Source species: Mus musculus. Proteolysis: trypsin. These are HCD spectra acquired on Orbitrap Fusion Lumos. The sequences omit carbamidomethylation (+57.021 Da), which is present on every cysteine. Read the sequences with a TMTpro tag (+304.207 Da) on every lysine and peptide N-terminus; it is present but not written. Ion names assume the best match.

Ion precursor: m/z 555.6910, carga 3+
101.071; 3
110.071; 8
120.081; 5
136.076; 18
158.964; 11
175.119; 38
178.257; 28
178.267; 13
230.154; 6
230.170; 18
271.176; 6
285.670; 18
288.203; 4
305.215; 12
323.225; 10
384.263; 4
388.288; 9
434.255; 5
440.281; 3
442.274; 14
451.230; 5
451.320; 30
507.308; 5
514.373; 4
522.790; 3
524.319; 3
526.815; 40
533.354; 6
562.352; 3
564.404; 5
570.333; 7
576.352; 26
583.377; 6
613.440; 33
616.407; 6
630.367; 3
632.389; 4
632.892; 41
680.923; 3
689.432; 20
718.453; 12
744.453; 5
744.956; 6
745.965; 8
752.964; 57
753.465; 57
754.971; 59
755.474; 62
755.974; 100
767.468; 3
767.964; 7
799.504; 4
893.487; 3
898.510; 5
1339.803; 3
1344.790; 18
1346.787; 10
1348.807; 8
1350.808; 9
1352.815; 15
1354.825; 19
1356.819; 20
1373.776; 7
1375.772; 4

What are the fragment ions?
175.119 y1, 288.203 y2, 514.373 y4, 613.440 y5, 799.504 y7, 616.407 y8^2+, 434.255 b1, 526.815 b4^2+, 576.352 b5^2+, 632.892 b6^2+, 689.432 b7^2+, 271.176 y2-NH3, 384.263 y3-NH3, 680.923 b7-NH3^2+, 305.215 whole tag

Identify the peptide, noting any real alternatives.
EKADVLLLR
Reliability: 99%